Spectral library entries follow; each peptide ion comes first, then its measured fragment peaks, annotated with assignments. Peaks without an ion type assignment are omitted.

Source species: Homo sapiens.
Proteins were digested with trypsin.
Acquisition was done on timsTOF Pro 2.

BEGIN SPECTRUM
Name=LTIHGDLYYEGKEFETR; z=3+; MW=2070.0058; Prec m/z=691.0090
#mz	relative abundance	assignment
552.272	19	y4
619.628	17	y15^3
637.331	28	b6
653.316	17	y16^3
750.418	22	b7
809.414	16	y6
866.431	17	y7
872.393	100	y14^2
913.474	37	b8
995.473	56	y8
1606.708	77	y13
1743.799	72	y14
END SPECTRUM
Reliability: confident, 99%